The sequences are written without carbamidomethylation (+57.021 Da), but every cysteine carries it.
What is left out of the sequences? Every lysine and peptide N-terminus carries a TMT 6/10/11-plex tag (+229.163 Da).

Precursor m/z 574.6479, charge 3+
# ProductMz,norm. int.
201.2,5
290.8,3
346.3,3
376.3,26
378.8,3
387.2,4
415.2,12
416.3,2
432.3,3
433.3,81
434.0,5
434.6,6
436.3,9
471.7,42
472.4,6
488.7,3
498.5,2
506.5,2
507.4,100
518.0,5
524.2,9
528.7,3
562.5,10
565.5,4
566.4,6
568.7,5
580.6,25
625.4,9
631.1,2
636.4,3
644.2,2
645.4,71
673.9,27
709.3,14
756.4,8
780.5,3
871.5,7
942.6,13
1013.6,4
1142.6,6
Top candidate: GQPIMDAAEFGK, probability 0.99
Formula: C71[13C]8H126N16[15N]2O22S; Monoisotopic mass: 1720.9224 Da; Precursor error: -0.3 ppm; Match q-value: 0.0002; Order not shown by the fragments: G1-Q2, P3-I4
Matched peaks: {"b8^2": 507.4, "y2": 433.3, "b10^2": 645.4, "b7^2": 471.7, "b11^2": 673.9, "y1": 376.3, "y3": 580.6, "y4": 709.3, "b7": 942.6, "b2": 415.2, "y3-H2O": 562.5, "b4": 625.4, "b6^2": 436.3, "b5": 756.4, "b6": 871.5, "b9": 1142.6, "b8": 1013.6, "y5": 780.5, "b10-H2O^2": 636.4, "y3^2": 290.8, "b8-H2O^2": 498.5}

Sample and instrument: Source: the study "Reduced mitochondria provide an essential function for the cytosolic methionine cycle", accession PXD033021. The sample was obtained from Paratrimastix pyriformis. Sample details: material: cells; tmt channels: differential centrifugation subcellular fractions (LOPIT). Digested with trypsin. Recorded with CID fragmentation (instrument: Orbitrap Fusion). The fragment scans are low resolution (about ±0.5 m/z).